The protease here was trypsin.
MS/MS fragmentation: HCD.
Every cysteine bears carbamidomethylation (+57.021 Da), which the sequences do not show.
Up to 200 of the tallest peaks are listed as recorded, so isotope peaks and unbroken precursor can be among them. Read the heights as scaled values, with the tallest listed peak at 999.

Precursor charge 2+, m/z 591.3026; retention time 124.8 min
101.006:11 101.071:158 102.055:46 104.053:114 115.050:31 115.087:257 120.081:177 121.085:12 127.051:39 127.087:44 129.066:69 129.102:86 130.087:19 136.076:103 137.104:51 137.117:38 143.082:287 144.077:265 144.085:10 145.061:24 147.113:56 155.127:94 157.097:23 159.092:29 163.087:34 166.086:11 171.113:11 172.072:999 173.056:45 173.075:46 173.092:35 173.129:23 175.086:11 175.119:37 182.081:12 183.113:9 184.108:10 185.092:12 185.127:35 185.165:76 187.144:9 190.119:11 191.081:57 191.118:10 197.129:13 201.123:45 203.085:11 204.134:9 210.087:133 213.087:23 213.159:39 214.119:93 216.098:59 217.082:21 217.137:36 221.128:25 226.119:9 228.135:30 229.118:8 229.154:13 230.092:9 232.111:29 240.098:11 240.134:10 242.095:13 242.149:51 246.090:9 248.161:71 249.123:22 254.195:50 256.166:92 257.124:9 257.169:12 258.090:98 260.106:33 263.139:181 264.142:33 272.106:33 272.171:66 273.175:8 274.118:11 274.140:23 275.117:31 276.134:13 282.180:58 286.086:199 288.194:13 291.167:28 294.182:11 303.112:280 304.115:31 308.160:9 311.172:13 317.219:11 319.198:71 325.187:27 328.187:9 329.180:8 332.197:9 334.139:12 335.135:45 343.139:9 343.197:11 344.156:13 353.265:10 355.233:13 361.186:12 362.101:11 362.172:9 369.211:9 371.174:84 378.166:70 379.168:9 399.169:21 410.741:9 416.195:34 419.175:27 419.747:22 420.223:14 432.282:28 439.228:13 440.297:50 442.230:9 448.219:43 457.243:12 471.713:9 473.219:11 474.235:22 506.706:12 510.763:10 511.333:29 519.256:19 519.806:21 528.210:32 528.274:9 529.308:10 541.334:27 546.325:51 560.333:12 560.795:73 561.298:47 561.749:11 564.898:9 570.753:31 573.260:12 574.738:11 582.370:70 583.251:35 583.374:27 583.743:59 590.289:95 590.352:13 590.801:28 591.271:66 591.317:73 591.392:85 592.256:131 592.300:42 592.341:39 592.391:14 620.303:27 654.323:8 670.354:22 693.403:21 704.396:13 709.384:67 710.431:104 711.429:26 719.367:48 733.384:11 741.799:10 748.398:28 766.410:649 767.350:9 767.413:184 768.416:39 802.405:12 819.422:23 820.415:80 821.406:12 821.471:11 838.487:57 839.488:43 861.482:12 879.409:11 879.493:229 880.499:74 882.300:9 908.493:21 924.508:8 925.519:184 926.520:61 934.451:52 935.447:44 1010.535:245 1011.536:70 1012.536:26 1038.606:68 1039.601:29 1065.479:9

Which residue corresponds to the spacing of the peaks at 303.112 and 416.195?
The observed gap, 113.083, agrees with the residue mass of leucine or isoleucine (L/I), 113.084.

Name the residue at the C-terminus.
Lysine (K).

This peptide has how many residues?
Residue count: 10.

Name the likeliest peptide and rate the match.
{"(carb)-QMIGYNLATK": "99%"}

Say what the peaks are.
mz,ion
101.071,imm(Q)
104.053,imm(M)
129.102,y1-H2O
130.087,y1-NH3
136.076,imm(Y)
144.077,a1
147.113,y1
171.113,internal-IG
172.072,b1
173.075,b1 M+1
173.092,internal-AT
185.127,internal-LA
228.135,internal-NL
248.161,y2
275.117,a2
286.086,b2-NH3
303.112,b2
304.115,b2 M+1
319.198,y3
335.135,internal-GYN
399.169,b3-NH3
416.195,b3
432.282,y4
448.219,internal-IGYN
473.219,b4
546.325,y5
709.384,y6
748.398,y7-H2O
766.410,y7
767.413,y7 M+1
768.416,y7 M+2
861.482,y8-H2O
879.493,y8
880.499,y8 M+1
934.451,b8
935.447,b8 M+1
1010.535,y9
1011.536,y9 M+1
1012.536,y9 M+2

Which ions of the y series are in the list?
y1, y2, y3, y4, y5, y6, y7, y8 and y9.

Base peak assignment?
That's b1 at m/z 172.072, in other words the first residue (Q), charge 1+.

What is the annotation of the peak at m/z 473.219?
Identity of m/z 473.219: b4 - the first 4 residues (QMIG), charge 1+.

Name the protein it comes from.
Succinate--CoA ligase [GDP-forming] subunit beta, mitochondrial (SUCLG2, Q96I99), residues 119 to 128.